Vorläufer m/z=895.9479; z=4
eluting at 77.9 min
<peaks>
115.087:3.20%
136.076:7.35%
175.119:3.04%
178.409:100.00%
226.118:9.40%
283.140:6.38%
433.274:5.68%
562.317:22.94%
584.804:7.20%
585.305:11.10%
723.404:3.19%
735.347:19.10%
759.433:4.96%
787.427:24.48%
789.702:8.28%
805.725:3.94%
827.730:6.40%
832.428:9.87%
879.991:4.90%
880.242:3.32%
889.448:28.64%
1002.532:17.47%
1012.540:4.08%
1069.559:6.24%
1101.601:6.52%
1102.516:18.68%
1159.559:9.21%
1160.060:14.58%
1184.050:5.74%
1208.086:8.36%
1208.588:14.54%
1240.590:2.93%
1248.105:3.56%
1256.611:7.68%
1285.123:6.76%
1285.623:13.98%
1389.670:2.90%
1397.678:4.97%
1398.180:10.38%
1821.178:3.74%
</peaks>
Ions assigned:
y1: 175.119
y10: 832.428
y11: 889.448
y12: 1002.532
y13: 1101.601
y25(2+): 1159.559
y26(2+): 1208.086
y27(2+): 1256.611
y28(2+): 1285.123
y30(2+): 1397.678
b1: 433.274
b2: 562.317
b4: 787.427
b6: 1012.540
b7: 1069.559
y24-NH3(2+): 1102.516
y27-NH3(2+): 1248.105
a4: 759.433
PQ internal: 226.118
PQG internal: 283.140
imm Y: 136.076
y25(2+) M+1: 1160.060
y26(2+) M+1: 1208.588
y28(2+) M+1: 1285.623
y30(2+) M+1: 1398.180
Ranked matches:
  (+304.21)-QEPQPQGPPPAAGAVASYDYLVIGGGSGGLASAR + a calcium ion in place of two protons (+37.947 Da) (site open), probability 0.40
Neutral mass: 3579.762 Da

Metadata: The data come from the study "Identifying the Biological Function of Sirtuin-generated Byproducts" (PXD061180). The origin of the sample is Homo sapiens. The sample: strain: HCT116; material: cell lysate; extract: soluble fraction after 48-58 °C heat gradient; multiplexed treatments: water control, O-acetyl-ADP-ribose, ADP-ribose, nicotinamide, NAD, AMP (1 mM each). Proteins were digested with trypsin. Recorded with HCD fragmentation (instrument: Orbitrap Fusion Lumos).